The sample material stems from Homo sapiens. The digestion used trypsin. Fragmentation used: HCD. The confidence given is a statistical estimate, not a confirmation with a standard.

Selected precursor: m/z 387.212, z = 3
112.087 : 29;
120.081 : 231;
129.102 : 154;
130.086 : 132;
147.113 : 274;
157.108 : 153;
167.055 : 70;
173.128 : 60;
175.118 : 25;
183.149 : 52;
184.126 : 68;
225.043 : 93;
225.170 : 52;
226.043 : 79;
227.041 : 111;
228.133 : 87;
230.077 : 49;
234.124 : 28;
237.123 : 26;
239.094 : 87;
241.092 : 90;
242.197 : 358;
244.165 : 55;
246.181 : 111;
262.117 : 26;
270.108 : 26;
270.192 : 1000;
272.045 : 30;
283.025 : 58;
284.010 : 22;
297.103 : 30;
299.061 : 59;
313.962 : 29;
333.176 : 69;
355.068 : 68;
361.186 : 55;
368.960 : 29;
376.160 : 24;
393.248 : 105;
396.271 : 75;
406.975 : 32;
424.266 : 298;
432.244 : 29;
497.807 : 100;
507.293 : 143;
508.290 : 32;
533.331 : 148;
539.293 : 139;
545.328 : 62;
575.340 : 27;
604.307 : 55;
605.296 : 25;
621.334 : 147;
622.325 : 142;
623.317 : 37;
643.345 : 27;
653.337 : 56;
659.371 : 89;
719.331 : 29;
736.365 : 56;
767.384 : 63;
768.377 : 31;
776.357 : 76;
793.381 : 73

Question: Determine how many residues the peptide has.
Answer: 10 residues.

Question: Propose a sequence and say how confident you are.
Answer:
#1 RIPGN[Deamidated]NNFVK: 95%

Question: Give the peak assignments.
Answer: y1+ 147.113 | y2+ 246.181 | y3+ 393.248 | y4+ 507.293 | y5+ 621.334 | y6+ 736.365 | y7+ 793.381 | b2+ 270.192 | b3++ 184.126 | b4+ 424.266 | b5+ 539.293 | b6+ 653.337 | b7+ 767.384 | y1-H2O+ 129.102 | y1-NH3+ 130.086 | y5-NH3+ 604.307 | y6-NH3+ 719.331 | y7-NH3+ 776.357 | b3-H2O++ 175.118 | a2+ 242.197 | a4+ 396.271 | int(N[Deamidated]N) 230.077 | int(NF-CO) 234.124 | int(NF) 262.117 | int(PGN[Deamidated]) 270.108 | int(NFV) 361.186 | int(NNF) 376.160 | imm. R-NH3 112.087 | imm. F 120.081